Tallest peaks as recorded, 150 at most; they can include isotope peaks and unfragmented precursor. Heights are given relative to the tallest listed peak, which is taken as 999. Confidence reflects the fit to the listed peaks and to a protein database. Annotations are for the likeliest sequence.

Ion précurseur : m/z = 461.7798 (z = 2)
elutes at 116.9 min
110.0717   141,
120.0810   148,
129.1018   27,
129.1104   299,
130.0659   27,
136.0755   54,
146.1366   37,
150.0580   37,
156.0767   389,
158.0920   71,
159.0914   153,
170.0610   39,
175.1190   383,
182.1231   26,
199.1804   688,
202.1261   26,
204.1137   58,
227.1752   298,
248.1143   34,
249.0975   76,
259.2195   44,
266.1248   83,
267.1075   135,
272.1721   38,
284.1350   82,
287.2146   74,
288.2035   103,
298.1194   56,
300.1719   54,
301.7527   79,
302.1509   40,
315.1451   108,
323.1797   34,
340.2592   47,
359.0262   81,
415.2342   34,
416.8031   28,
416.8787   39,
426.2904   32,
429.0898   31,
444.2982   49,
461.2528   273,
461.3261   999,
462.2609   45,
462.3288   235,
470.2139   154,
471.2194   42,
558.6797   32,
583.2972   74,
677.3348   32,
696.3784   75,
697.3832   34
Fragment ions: 110.0717 -> imm H, 156.0767 -> y1, 159.0914 -> imm W, 199.1804 -> a2, 227.1752 -> b2, 266.1248 -> y2-H2O, 267.1075 -> y2-NH3, 284.1350 -> y2, 300.1719 -> internal IW, 315.1451 -> internal WQ, 340.2592 -> b3, 470.2139 -> y3, 471.2194 -> y3+i, 583.2972 -> y4, 696.3784 -> y5, 697.3832 -> y5+i
Top hit: LLLIWQH
ID confidence: 98%
Not ruled out: none found
Mods: none | Chemical formula: C46H71N11O9 | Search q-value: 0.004 | Protein: E3 ubiquitin-protein ligase UBR4 (UBR4, Q5T4S7) | Protein positions: 760-766 | Protein's organism: Homo sapiens | Measured neutral mass: 921.545 Da

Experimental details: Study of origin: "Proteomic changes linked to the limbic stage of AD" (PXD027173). In terms of species, the sample is from Homo sapiens. The sample: material: brain tissue, entorhinal cortex; clinical group: Alzheimer's disease (Braak stage III-IV); extract: NAS-d3 chemical acetylation, unenriched peptides (global proteome and acetylome). Digestion of the proteins employed trypsin. Measured on Q Exactive HF (HCD).